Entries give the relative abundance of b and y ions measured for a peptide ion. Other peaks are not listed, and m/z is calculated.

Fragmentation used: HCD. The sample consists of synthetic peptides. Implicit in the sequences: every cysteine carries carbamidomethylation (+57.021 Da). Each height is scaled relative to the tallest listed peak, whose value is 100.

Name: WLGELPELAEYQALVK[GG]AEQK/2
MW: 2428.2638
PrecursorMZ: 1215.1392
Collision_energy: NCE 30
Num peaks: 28
275.171 15 y2
300.171 68 b2
357.192 20 b3
404.214 14 y3
475.251 48 y4
486.235 97 b4
599.319 62 b5
696.372 6 b6
717.389 100 y5
802.936 5 y13++
816.457 48 y6
825.414 15 b7
915.983 88 y15++
929.541 35 y7
938.498 22 b8
972.525 24 y16++
1000.579 45 y8
1009.535 9 b9
1065.557 15 y18++
1122.099 5 y19++
1128.637 30 y9
1138.578 10 b10
1291.700 42 y10
1420.743 39 y11
1491.780 51 y12
1604.864 14 y13
1733.907 6 y14
1830.960 99 y15

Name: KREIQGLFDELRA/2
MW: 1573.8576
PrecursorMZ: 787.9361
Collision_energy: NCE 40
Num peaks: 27
246.156 18 y2
285.203 27 b2
356.709 3 b6++
359.240 100 y3
413.251 11 b7++
414.246 18 b3
486.785 3 b8++
488.283 99 y4
527.330 13 b4
544.298 16 b9++
603.310 8 y5
608.820 7 b10++
655.389 15 b5
712.410 17 b6
723.889 10 y12++
743.412 12 b12++
750.378 13 y6
825.494 22 b7
863.462 8 y7
920.484 38 y8
972.562 8 b8
1048.542 18 y9
1087.589 89 b9
1161.626 18 y10
1216.632 26 b10
1290.669 18 y11
1329.716 2 b11

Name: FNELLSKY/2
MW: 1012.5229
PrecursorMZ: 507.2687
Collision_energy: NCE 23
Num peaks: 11
182.081 36 y1
310.176 22 y2
391.161 12 b3
397.208 83 y3
416.732 1 b7++
504.245 10 b4
510.292 100 y4
617.329 7 b5
623.376 24 y5
704.361 3 b6
832.456 5 b7

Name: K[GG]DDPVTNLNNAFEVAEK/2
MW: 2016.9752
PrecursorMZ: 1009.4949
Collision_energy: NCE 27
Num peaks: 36
147.113 12 y1
276.155 20 y2
347.193 60 y3
358.172 37 b2
446.261 38 y4
473.199 100 b3
570.252 2 b4
575.304 31 y5
648.813 4 b11++
669.320 63 b5
722.372 33 y6
770.368 26 b6
773.399 37 y14++
786.868 11 b13++
793.409 20 y7
830.912 13 y15++
836.402 4 b14++
884.411 17 b7
907.452 22 y8
936.442 6 b16++
997.495 25 b8
1021.495 62 y9
1111.538 10 b9
1134.579 36 y10
1225.581 6 b10
1248.622 50 y11
1296.618 11 b11
1349.670 90 y12
1443.686 10 b12
1448.738 8 y13
1545.791 81 y14
1572.729 9 b13
1660.818 18 y15
1671.797 10 b14
1742.834 3 b15
1775.845 5 y16

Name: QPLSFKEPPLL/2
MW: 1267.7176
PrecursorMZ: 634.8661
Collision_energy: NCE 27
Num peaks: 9
132.102 3 y1
226.119 100 b2
245.186 2 y2
342.239 10 y3
512.777 2 b9++
522.310 17 y9++
569.319 6 b10++
927.493 5 b8
1043.614 78 y9

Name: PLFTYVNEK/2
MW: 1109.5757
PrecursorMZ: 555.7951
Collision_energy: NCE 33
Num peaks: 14
147.113 9 y1
211.144 71 b2
276.155 6 y2
358.213 10 b3
390.198 34 y3
459.260 4 b4
489.267 19 y4
507.269 2 y8++
622.324 3 b5
652.330 20 y5
721.392 2 b6
753.378 38 y6
900.446 100 y7
1013.530 32 y8